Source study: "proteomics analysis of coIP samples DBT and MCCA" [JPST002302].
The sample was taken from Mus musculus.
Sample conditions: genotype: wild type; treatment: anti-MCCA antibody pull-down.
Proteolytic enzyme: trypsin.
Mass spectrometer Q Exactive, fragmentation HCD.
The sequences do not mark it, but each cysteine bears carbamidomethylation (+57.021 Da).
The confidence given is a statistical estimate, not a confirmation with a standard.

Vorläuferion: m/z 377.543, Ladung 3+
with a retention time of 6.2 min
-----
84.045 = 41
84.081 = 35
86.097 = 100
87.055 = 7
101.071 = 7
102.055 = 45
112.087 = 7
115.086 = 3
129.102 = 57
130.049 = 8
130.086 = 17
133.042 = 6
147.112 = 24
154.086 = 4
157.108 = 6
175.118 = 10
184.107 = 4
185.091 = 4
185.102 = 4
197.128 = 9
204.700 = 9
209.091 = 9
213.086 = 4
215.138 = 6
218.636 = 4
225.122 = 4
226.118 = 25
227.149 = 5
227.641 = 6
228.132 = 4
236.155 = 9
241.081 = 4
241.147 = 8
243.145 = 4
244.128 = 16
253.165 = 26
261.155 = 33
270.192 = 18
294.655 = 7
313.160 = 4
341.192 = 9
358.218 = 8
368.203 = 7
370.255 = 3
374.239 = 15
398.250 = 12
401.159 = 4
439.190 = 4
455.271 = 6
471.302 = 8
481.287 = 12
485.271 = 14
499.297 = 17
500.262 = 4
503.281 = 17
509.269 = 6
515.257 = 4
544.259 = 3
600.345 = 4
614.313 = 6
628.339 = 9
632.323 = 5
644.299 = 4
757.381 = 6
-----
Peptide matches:
1. IRQTEELNK: confident, 99%
Monoisotopic mass: 1129.6091 Da
Matched intensity: 74%
Bonds covered: 8 of 8
Specificity: one end was not made by the enzyme
Ion assignments: 86.097 = Imm-L/I, 129.102 = y1-18, 102.055 = Imm-E, 84.045 = Imm-E-18, 84.081 = Imm-K-17, 261.155 = y2, 253.165 = b2-17, 147.112 = y1, 270.192 = b2, 503.281 = y4, 130.086 = y1-17, 499.297 = b4, 244.128 = y2-17, 374.239 = y3, 485.271 = y4-18, 481.287 = b4-18, 398.250 = b3, 628.339 = b5, 471.302 = a4, 241.147 = b4-18^2, 112.087 = Imm-R-17, 101.071 = Imm-Q, 87.055 = Imm-N, 614.313 = y5-18, 509.269 = y8^2, 757.381 = b6, 632.323 = y5, 500.262 = y8-18^2, 228.132 = int. LN, 515.257 = int. RQTE, 243.145 = y2-18, 600.345 = a5, 370.255 = a3